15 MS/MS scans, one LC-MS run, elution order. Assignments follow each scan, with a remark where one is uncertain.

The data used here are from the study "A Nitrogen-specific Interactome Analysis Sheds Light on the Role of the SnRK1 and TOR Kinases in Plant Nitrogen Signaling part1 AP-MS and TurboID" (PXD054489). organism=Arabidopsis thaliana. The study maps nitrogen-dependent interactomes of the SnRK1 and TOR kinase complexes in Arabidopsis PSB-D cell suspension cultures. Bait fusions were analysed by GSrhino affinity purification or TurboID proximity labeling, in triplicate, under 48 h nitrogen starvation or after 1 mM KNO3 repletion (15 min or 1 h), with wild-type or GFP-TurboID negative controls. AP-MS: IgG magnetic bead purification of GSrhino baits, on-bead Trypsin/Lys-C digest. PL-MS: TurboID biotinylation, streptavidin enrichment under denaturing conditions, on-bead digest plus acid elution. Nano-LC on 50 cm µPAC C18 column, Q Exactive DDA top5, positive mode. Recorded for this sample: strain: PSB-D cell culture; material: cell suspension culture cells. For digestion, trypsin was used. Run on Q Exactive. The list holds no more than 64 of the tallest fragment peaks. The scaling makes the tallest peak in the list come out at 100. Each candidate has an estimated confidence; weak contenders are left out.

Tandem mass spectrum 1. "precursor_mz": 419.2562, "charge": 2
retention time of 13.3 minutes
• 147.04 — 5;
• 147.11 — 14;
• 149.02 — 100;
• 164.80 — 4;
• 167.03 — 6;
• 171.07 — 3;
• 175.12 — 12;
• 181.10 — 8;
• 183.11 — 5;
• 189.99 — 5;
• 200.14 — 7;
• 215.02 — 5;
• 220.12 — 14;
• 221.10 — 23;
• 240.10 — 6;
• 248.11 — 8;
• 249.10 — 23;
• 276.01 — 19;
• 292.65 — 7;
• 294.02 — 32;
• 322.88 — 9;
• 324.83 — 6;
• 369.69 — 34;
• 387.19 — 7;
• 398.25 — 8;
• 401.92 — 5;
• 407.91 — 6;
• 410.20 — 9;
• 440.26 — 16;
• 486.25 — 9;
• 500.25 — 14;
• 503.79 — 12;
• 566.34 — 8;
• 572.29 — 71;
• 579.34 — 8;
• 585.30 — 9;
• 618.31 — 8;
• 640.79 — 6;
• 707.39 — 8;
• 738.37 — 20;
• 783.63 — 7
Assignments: none
Potential peptides: not identified
Measured neutral mass: 836.498 Da

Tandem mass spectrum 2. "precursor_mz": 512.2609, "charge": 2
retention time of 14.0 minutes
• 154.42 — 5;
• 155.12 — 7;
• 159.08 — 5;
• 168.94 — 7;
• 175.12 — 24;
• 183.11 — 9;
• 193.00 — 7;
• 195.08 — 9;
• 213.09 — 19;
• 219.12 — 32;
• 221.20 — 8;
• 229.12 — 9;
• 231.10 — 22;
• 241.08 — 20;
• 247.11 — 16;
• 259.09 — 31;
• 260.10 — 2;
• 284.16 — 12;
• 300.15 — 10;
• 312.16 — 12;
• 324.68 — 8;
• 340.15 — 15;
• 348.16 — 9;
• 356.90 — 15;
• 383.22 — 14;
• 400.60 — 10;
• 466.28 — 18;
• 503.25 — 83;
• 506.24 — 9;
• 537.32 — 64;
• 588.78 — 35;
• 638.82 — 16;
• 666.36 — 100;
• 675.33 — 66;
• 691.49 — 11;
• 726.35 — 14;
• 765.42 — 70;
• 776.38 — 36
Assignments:
175.12  y1+
229.12  EV internal
231.10  a2+
241.08  b2-H2O+
259.09  b2+
324.68  y5-H2O++
340.15  b3-H2O+
383.22  y6++
466.28  y3+
503.25  prec-H2O++
537.32  y4+
666.36  y5+
765.42  y6+
Potential peptides:
- EEVEAYKR | strong
Mods: none
Intensity explained: 56%
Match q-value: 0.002
Measured neutral mass: 1022.507 Da

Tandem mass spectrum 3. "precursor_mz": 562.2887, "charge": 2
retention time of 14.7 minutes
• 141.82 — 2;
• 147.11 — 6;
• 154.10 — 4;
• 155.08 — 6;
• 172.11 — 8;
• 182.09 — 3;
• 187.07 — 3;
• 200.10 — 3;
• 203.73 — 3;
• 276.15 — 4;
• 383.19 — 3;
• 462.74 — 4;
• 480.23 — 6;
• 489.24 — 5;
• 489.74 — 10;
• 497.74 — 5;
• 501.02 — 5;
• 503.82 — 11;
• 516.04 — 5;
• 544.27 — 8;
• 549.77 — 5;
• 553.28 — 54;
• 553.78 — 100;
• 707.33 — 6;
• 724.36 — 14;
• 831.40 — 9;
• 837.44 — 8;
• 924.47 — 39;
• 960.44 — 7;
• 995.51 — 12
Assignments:
147.11  y1+
172.11  a2+
182.09  b2-H2O+
200.10  b2+
276.15  y2+
383.19  b4-NH3+
462.74  y7++
480.23  b8-H2O++
489.24  b8++
489.74  y8-NH3++
544.27  y4-NH3+
553.28  prec-H2O++
553.78  prec-NH3++
707.33  y5-NH3+
724.36  y5+
831.40  b7-NH3+
837.44  y6+
924.47  y7+
960.44  b8-NH3+
995.51  y8+
Potential peptides:
- QASIYREEK | very strong
Mods: none
Intensity explained: 86%
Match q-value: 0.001
Measured neutral mass: 1122.563 Da

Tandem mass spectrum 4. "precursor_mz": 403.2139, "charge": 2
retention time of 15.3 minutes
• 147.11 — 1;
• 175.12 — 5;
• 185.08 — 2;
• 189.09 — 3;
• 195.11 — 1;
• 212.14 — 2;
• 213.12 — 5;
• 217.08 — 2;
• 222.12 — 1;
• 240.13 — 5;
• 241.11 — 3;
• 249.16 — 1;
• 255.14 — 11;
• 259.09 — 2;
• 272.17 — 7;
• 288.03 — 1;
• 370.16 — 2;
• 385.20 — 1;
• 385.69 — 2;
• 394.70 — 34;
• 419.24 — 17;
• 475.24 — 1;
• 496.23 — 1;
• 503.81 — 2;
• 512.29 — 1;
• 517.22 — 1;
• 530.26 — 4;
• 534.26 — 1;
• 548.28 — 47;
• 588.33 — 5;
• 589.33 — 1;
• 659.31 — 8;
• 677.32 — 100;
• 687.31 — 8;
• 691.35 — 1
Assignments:
175.12  y1+
240.13  b3-H2O+
255.14  y2-NH3+
272.17  y2+
394.70  prec-NH3++
419.24  y3+
534.26  b5+
548.28  y4+
Potential peptides:
- LSGEFPR | moderate
Measured neutral mass: 804.413 Da

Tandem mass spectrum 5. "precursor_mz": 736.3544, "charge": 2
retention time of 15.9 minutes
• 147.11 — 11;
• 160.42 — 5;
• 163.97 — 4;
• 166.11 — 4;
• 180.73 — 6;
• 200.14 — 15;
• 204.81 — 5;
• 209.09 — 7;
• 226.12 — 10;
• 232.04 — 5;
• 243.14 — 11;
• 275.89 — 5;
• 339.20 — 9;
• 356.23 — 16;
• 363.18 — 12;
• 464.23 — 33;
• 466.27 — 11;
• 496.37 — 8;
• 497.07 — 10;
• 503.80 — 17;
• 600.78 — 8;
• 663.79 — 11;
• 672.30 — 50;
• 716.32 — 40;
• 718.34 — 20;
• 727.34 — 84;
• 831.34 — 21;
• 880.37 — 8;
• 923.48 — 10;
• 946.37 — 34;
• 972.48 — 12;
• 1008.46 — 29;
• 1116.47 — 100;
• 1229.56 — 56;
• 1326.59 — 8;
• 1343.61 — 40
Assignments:
147.11  y1+
226.12  b2-NH3+
243.14  b2+
339.20  b3-NH3+
356.23  b3+
363.18  y3+
464.23  y4+
663.79  y12-NH3++
672.30  y12++
716.32  y6+
727.34  prec-H2O++
831.34  y7+
946.37  y8+
1008.46  b9+
1116.47  y10+
1229.56  y11+
1326.59  y12-NH3+
1343.61  y12+
Potential peptides:
- KNIGLDDHDTSEK | very strong
Mods: none
Intensity explained: 78%
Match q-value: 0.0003
Measured neutral mass: 1470.694 Da

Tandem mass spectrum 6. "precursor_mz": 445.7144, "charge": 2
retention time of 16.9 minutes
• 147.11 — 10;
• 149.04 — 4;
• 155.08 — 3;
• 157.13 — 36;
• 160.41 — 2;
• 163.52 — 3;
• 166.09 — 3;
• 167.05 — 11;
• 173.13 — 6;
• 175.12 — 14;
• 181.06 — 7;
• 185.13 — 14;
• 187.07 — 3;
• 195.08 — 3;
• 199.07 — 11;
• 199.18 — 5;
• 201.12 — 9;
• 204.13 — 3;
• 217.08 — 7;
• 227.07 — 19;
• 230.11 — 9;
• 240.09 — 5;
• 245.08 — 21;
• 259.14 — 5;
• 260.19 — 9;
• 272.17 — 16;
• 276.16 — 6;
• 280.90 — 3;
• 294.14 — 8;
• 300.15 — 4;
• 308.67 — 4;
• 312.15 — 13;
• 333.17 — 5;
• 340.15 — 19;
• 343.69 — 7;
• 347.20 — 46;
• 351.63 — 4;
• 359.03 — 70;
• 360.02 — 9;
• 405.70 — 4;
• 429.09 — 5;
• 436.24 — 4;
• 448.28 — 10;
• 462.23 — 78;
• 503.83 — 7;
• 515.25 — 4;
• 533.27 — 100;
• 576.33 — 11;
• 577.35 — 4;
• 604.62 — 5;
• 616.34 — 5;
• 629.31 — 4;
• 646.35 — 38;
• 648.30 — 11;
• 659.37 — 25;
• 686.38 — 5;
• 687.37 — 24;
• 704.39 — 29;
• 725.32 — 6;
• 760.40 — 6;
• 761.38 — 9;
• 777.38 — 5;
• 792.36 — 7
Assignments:
157.13  LA-CO internal
175.12  y1+
185.13  LA internal
187.07  AD internal
217.08  a2+
227.07  b2-H2O+
245.08  b2+
259.14  y2-NH3+
276.16  y2+
300.15  DLA internal
340.15  b3-H2O+
347.20  y3+
462.23  y4+
515.25  y5-H2O+
533.27  y5+
646.35  y6+
761.38  y7+
Potential peptides:
- EDLADATR | very strong
Mods: none
Intensity explained: 50%
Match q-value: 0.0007
Measured neutral mass: 889.414 Da

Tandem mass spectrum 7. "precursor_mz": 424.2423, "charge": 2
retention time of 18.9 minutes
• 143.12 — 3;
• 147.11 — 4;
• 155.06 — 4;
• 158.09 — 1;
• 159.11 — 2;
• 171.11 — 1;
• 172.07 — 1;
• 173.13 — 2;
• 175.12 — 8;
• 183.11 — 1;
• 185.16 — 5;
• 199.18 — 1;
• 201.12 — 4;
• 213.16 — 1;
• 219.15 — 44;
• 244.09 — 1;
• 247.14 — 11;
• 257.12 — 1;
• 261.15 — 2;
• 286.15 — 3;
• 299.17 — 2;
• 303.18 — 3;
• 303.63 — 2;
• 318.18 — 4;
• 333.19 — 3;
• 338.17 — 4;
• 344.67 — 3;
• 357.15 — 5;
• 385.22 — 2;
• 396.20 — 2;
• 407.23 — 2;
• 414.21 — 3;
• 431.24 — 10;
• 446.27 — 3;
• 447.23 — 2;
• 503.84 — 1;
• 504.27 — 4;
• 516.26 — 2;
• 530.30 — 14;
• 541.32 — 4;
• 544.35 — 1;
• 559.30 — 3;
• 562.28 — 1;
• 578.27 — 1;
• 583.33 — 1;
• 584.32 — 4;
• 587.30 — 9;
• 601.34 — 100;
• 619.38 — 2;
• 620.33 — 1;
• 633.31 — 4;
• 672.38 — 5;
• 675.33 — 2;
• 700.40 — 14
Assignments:
143.12  VA-CO internal
158.09  y1-NH3+
171.11  VA internal
175.12  y1+
219.15  a2+
247.14  b2+
257.12  QQ internal
286.15  y2-NH3+
299.17  AVQ internal
303.18  y2+
318.18  b3+
414.21  y3-NH3+
431.24  y3+
530.30  y4+
584.32  y5-NH3+
601.34  y5+
700.40  y6+
Potential peptides:
- FVAVQQR | very strong
Mods: none
Intensity explained: 69%
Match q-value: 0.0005
Measured neutral mass: 846.470 Da

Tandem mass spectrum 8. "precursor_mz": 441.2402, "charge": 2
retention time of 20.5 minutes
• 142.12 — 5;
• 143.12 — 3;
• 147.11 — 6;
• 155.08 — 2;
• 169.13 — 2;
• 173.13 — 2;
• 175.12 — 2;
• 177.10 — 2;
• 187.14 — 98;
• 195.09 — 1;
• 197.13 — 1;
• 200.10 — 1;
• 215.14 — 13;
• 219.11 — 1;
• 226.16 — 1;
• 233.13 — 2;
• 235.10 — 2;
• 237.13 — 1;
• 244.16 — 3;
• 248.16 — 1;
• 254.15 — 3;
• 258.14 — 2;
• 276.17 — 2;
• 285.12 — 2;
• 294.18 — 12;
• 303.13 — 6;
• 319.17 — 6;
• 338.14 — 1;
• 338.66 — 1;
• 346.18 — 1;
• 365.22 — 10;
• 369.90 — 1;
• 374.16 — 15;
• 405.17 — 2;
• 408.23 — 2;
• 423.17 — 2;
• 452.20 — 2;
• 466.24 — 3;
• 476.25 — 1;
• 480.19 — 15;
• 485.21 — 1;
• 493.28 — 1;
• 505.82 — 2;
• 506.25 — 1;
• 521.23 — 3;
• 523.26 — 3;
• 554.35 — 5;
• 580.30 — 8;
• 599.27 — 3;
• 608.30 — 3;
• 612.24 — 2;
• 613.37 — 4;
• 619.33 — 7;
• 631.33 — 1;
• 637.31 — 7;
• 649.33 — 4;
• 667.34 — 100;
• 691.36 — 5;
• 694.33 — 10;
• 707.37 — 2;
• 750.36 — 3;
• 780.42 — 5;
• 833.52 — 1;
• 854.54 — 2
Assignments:
147.11  y1+
187.14  a2+
197.13  b2-H2O+
200.10  QA internal
215.14  b2+
219.11  AF internal
276.17  y2-H2O+
285.12  SSQ-H2O internal
294.18  y2+
303.13  SSQ internal
365.22  y3+
374.16  SSQA internal
476.25  y4-NH3+
493.28  y4+
649.33  y6-H2O+
667.34  y6+
780.42  y7+
Potential peptides:
- TISSQAFK | very strong
Mods: none
Intensity explained: 66%
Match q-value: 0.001
Measured neutral mass: 880.466 Da
Probable second peptide in the scan: HGGGGGGFGGGGFGSR [z=3] - y1+ 175.12, b2+ 195.09, y3+ 319.17, b6+ 423.17, y4+ 466.24, b7+ 480.19, y5+ 523.26, y7+ 637.31, y8+ 694.33

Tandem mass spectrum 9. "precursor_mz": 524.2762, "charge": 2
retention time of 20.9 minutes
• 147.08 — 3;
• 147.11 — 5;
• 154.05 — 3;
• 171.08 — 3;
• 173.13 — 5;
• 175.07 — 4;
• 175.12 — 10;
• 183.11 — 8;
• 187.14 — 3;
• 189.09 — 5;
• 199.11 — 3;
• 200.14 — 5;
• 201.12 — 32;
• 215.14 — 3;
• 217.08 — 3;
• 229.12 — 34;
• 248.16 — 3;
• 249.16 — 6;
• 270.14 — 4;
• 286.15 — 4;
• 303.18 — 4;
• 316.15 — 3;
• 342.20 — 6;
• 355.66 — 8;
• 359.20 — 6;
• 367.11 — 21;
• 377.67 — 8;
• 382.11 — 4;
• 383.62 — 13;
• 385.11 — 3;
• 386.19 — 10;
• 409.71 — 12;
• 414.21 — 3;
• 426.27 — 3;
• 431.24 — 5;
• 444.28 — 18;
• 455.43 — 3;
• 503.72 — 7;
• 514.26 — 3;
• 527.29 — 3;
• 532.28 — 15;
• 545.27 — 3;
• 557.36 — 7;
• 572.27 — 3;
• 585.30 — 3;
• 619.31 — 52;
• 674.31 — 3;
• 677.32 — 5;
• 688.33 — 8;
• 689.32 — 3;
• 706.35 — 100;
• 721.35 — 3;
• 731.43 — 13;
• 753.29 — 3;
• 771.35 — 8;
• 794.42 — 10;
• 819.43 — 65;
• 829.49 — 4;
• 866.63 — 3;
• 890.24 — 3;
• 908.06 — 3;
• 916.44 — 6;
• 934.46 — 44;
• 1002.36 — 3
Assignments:
147.08  SS-CO internal
171.08  ST-H2O internal
175.07  SS internal
175.12  y1+
189.09  ST internal
201.12  a2+
229.12  b2+
286.15  y2-NH3+
303.18  y2+
316.15  DLS internal
342.20  b3+
414.21  y3-NH3+
431.24  y3+
532.28  y4+
619.31  y5+
688.33  y6-H2O+
689.32  y6-NH3+
706.35  y6+
819.43  y7+
916.44  y8-H2O+
934.46  y8+
Potential peptides:
- LDLSSTQQR | very strong
Mods: none
Intensity explained: 62%
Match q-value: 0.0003
Measured neutral mass: 1046.538 Da

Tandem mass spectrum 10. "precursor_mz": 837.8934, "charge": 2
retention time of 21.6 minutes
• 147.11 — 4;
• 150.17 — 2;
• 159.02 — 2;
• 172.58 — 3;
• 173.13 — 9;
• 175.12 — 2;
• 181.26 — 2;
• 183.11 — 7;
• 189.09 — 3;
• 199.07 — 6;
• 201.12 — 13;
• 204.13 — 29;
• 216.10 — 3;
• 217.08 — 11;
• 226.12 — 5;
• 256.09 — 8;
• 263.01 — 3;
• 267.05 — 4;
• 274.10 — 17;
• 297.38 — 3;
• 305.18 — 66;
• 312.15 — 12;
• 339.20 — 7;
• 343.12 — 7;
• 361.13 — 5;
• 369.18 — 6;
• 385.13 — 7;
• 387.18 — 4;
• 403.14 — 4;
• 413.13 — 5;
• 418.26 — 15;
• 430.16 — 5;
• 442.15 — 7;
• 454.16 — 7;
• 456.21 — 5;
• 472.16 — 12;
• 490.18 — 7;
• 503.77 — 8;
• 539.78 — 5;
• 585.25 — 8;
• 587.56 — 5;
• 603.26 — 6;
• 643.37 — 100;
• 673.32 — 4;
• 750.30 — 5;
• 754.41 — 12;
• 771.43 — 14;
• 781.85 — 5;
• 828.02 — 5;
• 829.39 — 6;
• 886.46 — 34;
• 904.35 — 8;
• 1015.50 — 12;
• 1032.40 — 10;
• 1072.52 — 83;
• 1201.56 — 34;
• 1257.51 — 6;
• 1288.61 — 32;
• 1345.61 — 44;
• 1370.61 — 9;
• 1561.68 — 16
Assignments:
147.11  y1+
173.13  a2+
183.11  b2-H2O+
189.09  SE-CO internal
199.07  SE-H2O internal
201.12  b2+
204.13  y2+
217.08  SE internal
226.12  QP internal
256.09  SEG-H2O internal
274.10  SEG internal
305.18  y3+
312.15  b3-H2O+
339.20  PQI internal
369.18  b4-H2O+
387.18  b4+
403.14  EGSE internal
418.26  y4+
430.16  GEDQ internal
456.21  b5-H2O+
585.25  b6-H2O+
603.26  b6+
643.37  y6+
673.32  y13++
754.41  y7-NH3+
771.43  y7+
829.39  prec-NH3++
886.46  y8+
904.35  b9+
1015.50  y9+
1032.40  b10+
1072.52  y10+
1201.56  y11+
1257.51  b12+
1288.61  y12+
1345.61  y13+
1370.61  b13+
1561.68  y15+
Potential peptides:
- ISEGSEGEDQPQITGK | very strong
Mods: none
Intensity explained: 85%
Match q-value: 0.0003
Measured neutral mass: 1673.772 Da

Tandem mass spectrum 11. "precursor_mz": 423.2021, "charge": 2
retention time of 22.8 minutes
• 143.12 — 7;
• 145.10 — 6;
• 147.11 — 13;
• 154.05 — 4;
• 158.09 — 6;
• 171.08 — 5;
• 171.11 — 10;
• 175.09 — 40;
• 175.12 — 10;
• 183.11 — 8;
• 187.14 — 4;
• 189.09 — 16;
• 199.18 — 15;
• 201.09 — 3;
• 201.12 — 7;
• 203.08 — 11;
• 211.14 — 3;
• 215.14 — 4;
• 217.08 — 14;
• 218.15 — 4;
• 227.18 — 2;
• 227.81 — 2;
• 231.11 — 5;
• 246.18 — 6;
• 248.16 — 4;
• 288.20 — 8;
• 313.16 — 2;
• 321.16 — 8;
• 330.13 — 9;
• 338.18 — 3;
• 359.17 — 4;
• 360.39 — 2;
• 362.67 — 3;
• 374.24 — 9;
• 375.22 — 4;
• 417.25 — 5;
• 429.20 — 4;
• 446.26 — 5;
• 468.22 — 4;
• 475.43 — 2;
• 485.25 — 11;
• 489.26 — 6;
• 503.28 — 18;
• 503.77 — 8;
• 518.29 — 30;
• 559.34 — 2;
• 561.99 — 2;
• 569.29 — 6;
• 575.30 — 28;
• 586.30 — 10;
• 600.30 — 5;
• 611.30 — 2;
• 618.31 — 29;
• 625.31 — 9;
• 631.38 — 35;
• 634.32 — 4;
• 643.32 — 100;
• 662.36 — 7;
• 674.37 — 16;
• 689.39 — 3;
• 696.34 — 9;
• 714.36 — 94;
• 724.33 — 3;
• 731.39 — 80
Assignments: none
Potential peptides: unknown
Measured neutral mass: 844.390 Da

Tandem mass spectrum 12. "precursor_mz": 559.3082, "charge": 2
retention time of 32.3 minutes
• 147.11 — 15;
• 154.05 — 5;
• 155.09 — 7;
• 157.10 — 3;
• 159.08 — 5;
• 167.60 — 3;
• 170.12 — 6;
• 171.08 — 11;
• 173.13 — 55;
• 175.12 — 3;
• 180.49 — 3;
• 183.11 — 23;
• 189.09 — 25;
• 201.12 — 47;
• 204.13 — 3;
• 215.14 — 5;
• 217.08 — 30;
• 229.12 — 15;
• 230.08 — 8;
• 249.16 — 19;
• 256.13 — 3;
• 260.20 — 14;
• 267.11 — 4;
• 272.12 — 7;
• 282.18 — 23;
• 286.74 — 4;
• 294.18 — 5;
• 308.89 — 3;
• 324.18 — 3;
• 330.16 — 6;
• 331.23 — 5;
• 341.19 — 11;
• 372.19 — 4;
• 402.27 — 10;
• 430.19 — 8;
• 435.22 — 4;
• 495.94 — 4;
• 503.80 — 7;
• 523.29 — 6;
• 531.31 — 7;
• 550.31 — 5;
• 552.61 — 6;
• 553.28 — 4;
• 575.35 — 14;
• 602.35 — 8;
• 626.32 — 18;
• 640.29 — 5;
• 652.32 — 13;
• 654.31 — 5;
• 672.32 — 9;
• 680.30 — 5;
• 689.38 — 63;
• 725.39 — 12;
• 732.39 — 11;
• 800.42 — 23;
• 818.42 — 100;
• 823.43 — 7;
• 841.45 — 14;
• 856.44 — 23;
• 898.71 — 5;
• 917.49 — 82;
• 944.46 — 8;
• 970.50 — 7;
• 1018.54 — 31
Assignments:
147.11  y1+
173.13  a2+
183.11  b2-H2O+
201.12  b2+
229.12  VE internal
260.20  y2+
272.12  AEA internal
282.18  b3-H2O+
331.23  y3+
402.27  y4+
531.31  y5+
602.35  y6+
689.38  y7+
800.42  y8-H2O+
818.42  y8+
917.49  y9+
1018.54  y10+
Potential peptides:
- VTVESAEAALK | very strong
Mods: none
Intensity explained: 58%
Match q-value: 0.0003
Measured neutral mass: 1116.602 Da
Probable second peptide in the scan: SEIGSGPTSMVGDIHGK [z=3] - y2+ 204.13, b2+ 217.08, b3+ 330.16, y3+ 341.19, y6+ 626.32, y7+ 725.39

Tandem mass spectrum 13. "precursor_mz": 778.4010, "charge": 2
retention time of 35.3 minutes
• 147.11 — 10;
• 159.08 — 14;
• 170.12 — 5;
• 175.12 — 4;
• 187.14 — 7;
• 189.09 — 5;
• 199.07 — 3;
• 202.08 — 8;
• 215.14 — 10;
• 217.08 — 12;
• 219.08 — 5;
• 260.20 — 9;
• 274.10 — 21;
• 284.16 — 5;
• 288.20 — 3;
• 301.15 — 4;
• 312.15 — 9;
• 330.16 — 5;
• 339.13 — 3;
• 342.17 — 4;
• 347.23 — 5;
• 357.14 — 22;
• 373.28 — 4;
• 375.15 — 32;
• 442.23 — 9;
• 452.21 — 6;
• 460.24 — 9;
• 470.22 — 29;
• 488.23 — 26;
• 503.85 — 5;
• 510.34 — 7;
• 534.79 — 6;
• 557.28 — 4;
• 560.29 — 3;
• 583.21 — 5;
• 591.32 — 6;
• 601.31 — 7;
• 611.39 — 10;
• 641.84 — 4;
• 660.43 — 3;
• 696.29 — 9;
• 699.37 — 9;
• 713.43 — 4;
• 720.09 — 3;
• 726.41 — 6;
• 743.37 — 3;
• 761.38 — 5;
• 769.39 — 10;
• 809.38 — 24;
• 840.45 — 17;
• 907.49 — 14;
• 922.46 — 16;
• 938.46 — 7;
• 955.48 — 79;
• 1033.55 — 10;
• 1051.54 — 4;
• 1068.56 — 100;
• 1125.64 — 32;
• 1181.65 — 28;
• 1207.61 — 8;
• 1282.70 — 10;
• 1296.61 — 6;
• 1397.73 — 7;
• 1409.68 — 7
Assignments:
147.11  y1+
159.08  b2+
187.14  TL-CO internal
189.09  DT-CO internal
199.07  DT-H2O internal
215.14  TL internal
217.08  DT internal
260.20  y2+
274.10  b3+
312.15  DTL-H2O internal
330.16  DTL internal
357.14  b4-H2O+
373.28  y3+
375.15  b4+
460.24  a5+
470.22  b5-H2O+
488.23  b5+
510.34  y4+
534.79  y9++
591.32  y10++
601.31  b6+
611.39  y5+
699.37  y12++
726.41  y6+
769.39  prec-H2O++
840.45  y7+
938.46  y8-NH3+
955.48  y8+
1051.54  y9-NH3+
1068.56  y9+
1181.65  y10+
1282.70  y11+
1296.61  b12+
1397.73  y12+
1409.68  b13+
Potential peptides:
- SADTLIDNDTHLIK | very strong
Mods: none
Intensity explained: 72%
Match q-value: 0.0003
Measured neutral mass: 1554.787 Da

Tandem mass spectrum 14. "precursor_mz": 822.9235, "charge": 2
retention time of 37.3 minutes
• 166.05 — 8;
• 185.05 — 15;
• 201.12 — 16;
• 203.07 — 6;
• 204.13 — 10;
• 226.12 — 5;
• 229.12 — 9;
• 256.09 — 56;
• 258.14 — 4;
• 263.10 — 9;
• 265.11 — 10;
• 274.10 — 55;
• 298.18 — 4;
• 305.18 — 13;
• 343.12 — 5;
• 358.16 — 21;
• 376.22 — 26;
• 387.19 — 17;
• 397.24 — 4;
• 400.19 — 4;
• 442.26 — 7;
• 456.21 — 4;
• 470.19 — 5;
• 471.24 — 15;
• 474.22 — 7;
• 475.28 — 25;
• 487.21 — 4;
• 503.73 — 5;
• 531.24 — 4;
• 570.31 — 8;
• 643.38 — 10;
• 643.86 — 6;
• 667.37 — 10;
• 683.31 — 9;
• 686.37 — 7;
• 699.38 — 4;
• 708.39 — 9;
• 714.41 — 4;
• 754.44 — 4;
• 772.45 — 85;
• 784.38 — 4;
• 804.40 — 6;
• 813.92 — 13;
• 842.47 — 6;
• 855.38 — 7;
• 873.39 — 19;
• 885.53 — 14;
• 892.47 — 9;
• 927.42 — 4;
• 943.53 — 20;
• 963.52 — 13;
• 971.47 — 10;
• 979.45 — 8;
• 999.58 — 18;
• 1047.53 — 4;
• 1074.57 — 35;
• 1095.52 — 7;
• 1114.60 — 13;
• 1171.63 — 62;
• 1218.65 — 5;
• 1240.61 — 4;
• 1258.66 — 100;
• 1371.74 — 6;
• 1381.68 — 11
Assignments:
185.05  b2-H2O+
201.12  LS internal
203.07  b2+
204.13  y2+
256.09  b3-H2O+
258.14  LSG internal
274.10  b3+
298.18  PTV internal
305.18  y3+
376.22  y4+
387.19  b4+
397.24  PTVV internal
456.21  b5-H2O+
474.22  b5+
475.28  y5+
531.24  b6+
686.37  y14++
754.44  y8-H2O+
772.45  y8+
813.92  prec-H2O++
855.38  b9-H2O+
873.39  b9+
885.53  y9+
999.58  y10+
1114.60  y11+
1171.63  y12+
1258.66  y13+
1371.74  y14+
Potential peptides:
- DSALSGDNLPTVVATGK | very strong
Mods: none
Intensity explained: 66%
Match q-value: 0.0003
Measured neutral mass: 1643.832 Da
Probable second peptide in the scan: DIELVMTQAGVSKPR [z=2] - b2+ 229.12, b3+ 358.16, b4+ 471.24, b5+ 570.31, y6+ 643.38, y8+ 842.47, y9+ 943.53, y10+ 1074.57

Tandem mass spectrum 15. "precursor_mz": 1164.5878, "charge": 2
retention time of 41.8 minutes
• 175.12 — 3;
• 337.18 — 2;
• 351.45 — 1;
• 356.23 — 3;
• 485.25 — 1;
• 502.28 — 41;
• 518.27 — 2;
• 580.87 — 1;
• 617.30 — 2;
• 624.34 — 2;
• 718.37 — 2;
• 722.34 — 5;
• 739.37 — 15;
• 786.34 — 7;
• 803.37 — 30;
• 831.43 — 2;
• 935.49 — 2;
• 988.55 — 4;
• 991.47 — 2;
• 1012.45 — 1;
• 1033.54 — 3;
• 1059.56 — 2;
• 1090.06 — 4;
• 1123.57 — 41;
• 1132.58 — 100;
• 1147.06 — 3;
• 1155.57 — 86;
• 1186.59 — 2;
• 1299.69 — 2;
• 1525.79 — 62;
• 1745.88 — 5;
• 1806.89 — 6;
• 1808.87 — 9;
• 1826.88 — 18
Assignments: none
Potential peptides: none found
Measured neutral mass: 2327.161 Da